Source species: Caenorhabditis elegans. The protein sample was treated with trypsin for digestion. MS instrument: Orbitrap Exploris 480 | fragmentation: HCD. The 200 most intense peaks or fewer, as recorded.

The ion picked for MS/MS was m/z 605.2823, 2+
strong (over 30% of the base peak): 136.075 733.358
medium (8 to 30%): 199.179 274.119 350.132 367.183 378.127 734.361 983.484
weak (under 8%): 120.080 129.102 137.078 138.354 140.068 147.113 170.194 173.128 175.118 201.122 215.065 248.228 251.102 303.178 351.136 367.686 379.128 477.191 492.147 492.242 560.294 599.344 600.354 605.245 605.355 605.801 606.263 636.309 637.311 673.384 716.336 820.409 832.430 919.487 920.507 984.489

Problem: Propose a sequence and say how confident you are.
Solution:
#1 [Acetyl]-GDYVPGFEQR: 99%

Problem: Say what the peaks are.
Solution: Imm-F (120.080), Imm-Y (136.075), Imm-Y isotope (137.078), y1+ (175.118), b2+ (215.065), y2+ (303.178), a3+ (350.132), a3+ isotope (351.136), y6++ (367.183), y6++ isotope (367.686), b3+ (378.127), b3+ isotope (379.128), b4+ (477.191), y5+ (636.309), y5+ isotope (637.311), y6-NH3+ (716.336), y6+ (733.358), y6+ isotope (734.361), y7+ (832.430)

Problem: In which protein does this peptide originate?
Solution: Microfibrillar-associated protein 1 (mfap-1, Q93712), residues 2 to 11.

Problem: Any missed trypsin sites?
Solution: Count: 0.